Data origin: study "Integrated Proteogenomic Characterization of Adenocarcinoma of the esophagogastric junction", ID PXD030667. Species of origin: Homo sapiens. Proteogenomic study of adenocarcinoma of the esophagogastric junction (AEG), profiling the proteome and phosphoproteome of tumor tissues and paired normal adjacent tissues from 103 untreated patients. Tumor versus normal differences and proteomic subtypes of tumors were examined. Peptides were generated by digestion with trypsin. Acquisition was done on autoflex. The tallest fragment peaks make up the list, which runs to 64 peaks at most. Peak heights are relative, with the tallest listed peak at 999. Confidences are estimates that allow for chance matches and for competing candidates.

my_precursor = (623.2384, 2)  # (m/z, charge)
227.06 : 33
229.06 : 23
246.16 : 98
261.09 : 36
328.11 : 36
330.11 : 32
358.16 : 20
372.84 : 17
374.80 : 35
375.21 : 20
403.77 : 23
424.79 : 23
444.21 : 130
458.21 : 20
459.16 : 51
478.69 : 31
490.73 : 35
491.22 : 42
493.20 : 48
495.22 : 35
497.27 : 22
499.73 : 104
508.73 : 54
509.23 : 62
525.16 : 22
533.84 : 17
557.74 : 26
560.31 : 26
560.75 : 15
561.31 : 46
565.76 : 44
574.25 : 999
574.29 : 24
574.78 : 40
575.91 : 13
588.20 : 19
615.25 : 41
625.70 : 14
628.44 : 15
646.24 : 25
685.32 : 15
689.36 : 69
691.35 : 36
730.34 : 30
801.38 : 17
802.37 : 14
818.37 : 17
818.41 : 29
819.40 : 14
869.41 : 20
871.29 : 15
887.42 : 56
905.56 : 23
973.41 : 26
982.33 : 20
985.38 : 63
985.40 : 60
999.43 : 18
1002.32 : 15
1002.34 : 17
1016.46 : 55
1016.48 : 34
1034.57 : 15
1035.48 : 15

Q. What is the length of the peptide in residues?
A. Residue count: 10.

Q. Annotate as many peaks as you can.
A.
parent-H3PO4 2+	574.25
y(8)-H3PO4 2+	444.21
y(2)	246.16
y(6)	689.36
y(9)-H3PO4 2+ isotope	509.23
y(8)	985.40
y(8)-H3PO4	887.42
y(9)-H3PO4	1016.46
y(9)-H3PO4 2+	508.73
b(4)-H3PO4	459.16
y(8) 2+	493.20
b(2)	261.09
b(3)-H3PO4	330.11
y(7)	818.41
y(9) 2+	557.74
y(5)	560.31
b(9)-H3PO4	973.41
b(8)-H2O	982.33
b(5)-H3PO4	588.20
y(7)-NH3	801.38
b(7)	871.29

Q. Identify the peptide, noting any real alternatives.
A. MES(+79.97)EEGKEAR [0.99]

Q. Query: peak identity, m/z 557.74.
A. m/z 557.74 represents y(9) 2+, namely the last 9 residues (ESEEGKEAR), charge 2+.